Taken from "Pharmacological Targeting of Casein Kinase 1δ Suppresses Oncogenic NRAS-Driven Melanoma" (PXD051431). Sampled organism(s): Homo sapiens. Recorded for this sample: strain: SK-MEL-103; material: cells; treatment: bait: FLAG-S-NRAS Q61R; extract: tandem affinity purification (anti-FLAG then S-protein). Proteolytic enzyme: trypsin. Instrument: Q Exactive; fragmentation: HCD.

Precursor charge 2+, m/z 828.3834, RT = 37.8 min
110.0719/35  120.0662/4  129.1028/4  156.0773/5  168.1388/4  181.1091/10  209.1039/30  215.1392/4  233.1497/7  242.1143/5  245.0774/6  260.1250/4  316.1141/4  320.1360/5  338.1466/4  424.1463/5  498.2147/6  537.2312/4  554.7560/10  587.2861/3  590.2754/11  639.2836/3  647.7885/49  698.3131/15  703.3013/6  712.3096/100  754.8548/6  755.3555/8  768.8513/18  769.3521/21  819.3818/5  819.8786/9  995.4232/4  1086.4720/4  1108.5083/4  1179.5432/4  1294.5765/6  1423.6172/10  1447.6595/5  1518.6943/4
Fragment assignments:
120.07	y(1) +T
233.15	y(2) +I
1447.66	y(12)
1518.69	y(13) +A
209.10	b(2) +HA
338.15	b(3) +E
995.42	b(8)
498.21	b(8)^2
1108.51	b(9) +L
554.76	b(9)^2
1179.54	b(10) +A
590.28	b(10)^2
1294.58	b(11) +D
647.79	b(11)^2
1423.62	b(12) +E
712.31	b(12)^2
768.85	b(13)^2 +I
215.14	y(2)-18
320.14	b(3)-18
703.30	b(12)-18^2
181.11	a(2)
819.38	precursor-18^2
245.08	DE internal
316.11	ADE internal
110.07	immonium H
769.35	b(13)^2 isotope
819.88	precursor-18^2 isotope
Rank 1: HAEQERDELADEIT - 99%
Calculated monoisotopic mass: 1654.7435 Da
Precursor error: +5.3 ppm
Cleavages seen: 9 of 13
Source protein: Myosin-10 (MYH10, P35580)
Protein's organism: Homo sapiens
Specificity: one end was not made by the enzyme
Order not shown by the fragments: Q4-E8